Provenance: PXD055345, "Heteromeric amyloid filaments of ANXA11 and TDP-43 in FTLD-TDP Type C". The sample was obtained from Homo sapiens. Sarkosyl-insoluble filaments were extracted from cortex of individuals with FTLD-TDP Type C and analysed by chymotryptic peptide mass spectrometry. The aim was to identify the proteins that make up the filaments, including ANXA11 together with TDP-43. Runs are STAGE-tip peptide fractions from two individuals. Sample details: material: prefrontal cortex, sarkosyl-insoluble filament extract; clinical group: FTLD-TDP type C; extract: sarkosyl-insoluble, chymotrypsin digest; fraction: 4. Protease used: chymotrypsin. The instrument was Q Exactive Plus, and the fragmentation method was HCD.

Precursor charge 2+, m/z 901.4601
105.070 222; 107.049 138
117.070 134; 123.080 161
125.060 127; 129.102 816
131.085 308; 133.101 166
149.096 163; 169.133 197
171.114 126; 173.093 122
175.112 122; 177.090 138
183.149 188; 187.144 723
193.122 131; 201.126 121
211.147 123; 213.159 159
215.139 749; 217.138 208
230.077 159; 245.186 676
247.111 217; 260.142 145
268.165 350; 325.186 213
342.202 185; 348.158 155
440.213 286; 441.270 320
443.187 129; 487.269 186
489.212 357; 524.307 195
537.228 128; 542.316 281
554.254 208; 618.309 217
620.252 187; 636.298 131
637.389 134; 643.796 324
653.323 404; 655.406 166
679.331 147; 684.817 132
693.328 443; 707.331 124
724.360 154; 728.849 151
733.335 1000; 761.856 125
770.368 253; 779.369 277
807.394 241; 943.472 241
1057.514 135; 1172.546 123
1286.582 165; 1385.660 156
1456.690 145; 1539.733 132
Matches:
#1 LMKNMDPLNDNVATLL, probability 0.99
PTMs: none
Calculated mass: 1800.9114 Da
Mass error: -3.2 ppm
Explained intensity: 43%
Bonds covered: 10 of 15
Protein match: Myosin-10 (MYH10, P35580)
Residues whose order the peaks leave open: L1-N4, P7-L8
Explained peaks:
* 733.335 = b6
* 245.186 = y2
* 693.328 = b12²⁺
* 653.323 = internal PLNDNV
* 489.212 = internal KNMD
* 643.796 = b11²⁺
* 440.213 = internal DPLN
* 779.369 = b14²⁺
* 770.368 = b14-H2O²⁺
* 943.472 = b8
* 618.309 = b5
* 325.186 = internal PLN
* 217.138 = a2
* 554.254 = internal PLNDN
* 487.269 = b4
* 1286.582 = b11
* 1385.660 = b12
* 728.849 = b13²⁺
* 1456.690 = b13
* 1057.514 = b9
* 1539.733 = b14-H2O
* 684.817 = b12-NH3²⁺
* 443.187 = internal NDNV
* 1172.546 = b10